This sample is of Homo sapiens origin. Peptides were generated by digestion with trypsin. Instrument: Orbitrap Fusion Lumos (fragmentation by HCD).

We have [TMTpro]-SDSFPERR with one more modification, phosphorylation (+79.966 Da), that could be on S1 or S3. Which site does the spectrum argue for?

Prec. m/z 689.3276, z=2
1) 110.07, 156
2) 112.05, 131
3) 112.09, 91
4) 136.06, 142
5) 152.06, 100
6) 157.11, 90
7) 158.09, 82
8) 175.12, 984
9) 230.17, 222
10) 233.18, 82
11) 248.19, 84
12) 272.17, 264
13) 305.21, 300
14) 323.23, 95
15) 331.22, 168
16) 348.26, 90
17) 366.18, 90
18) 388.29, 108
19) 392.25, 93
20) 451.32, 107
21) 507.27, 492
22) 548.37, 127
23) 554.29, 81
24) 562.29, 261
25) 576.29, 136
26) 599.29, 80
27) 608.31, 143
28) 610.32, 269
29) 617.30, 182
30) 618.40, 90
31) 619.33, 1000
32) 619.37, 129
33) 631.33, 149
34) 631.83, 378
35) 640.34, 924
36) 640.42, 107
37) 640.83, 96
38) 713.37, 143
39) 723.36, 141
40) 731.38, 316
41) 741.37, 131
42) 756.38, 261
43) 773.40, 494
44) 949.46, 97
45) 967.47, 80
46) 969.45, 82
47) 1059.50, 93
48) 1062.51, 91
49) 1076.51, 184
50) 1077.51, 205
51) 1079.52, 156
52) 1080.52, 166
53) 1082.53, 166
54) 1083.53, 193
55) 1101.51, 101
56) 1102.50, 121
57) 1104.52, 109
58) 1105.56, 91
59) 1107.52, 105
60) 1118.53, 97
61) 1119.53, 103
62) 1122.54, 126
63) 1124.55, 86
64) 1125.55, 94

The site turns out to be S3: [TMTpro]-SDS[Phospho]FPERR. Judged by b1 at 392.25 and b2 at 507.27, the fit is to S3 and not to S1.

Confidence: confident
Peak labels: 175.12: y1; 640.34: precursor-98^2; 773.40: y6-98; 507.27: b2; 305.21: intact tag; 331.22: y2; 723.36: b4-98; 576.29: b3-98; 949.46: b6-98; 392.25: b1; 1105.56: b7-98; 112.09: immonium R-17; 157.11: y1-18; 158.09: y1-17